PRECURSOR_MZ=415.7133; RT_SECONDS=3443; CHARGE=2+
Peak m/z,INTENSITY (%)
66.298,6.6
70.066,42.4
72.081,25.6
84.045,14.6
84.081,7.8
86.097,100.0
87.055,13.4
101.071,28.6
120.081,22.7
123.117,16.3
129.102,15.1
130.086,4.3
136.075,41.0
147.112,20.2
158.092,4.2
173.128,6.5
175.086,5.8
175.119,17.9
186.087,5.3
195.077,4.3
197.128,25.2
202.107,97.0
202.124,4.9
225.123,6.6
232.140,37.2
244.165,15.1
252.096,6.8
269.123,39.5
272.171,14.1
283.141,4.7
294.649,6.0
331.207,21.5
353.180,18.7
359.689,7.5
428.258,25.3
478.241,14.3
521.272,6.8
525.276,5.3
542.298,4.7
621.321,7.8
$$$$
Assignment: [Gln->pyro-Glu]-QLQM[Oxidation]VGR
Probability correct: 99%
Mods: cyclisation to pyroglutamate on the N-terminus and oxidation on M4 | Calculated monoisotopic mass: 829.4116 Da | Precursor error: +0.5 ppm | Cleavages seen: 5 of 6 | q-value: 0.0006 | Protein's organism: Saccharomyces cerevisiae | Precursor neutral mass: 829.412 Da | Order not shown by the fragments: Q1-L2
Fragment ions:
72.081 immonium V
84.045 a1+
86.097 immonium L/I
101.071 immonium Q
158.092 y1-NH3+
175.119 y1+
197.128 a2+
225.123 b2+
232.140 y2+
331.207 y3+
353.180 b3+
478.241 y4+
542.298 y5-CH4SO+

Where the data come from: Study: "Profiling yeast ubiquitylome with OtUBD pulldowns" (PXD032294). Sample source (organism): Saccharomyces cerevisiae. Sample conditions: material: whole cell lysate, affinity pulldown eluate; medium: YPD; time: mid-exponential phase. Protease used: trypsin. Measured on Q Exactive.